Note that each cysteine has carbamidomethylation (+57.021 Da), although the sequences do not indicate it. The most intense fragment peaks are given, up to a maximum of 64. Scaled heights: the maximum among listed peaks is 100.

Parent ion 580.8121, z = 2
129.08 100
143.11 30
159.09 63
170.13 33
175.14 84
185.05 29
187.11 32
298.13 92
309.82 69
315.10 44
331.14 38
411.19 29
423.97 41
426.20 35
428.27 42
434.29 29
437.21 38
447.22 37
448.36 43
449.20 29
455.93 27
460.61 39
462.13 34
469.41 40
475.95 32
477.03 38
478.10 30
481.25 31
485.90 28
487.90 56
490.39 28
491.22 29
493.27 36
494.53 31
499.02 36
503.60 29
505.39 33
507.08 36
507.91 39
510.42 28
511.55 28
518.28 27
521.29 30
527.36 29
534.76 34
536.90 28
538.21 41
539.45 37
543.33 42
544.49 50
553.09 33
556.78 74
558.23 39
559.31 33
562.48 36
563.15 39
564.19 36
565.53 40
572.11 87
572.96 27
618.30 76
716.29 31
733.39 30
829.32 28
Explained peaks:
y1+ 175.14
b2-NH3+ 298.13
y5++ 309.82
b2+ 315.10
y2+ 331.14
b3-NH3+ 411.19
y7++ 423.97
b3+ 428.27
y8++ 487.90
b4+ 543.33
precursor-H2O++ 572.11
y5+ 618.30
y6+ 733.39
Assignment: WKIDGTERR (almost certain, 99%)
Molecular formula: C50H81N17O15; Share of listed intensity explained: 28%; Residues whose order the peaks leave open: G5-E7

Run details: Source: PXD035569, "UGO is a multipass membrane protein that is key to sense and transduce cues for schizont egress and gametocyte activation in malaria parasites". This one is from Plasmodium berghei ANKA. The sample: strain: ANKA; material: purified gametocytes; extract: co-immunoprecipitation, on-bead trypsin digest. Digestion was done with trypsin. Data were collected on Orbitrap Fusion Lumos. Fragment tolerance: 0.5 m/z.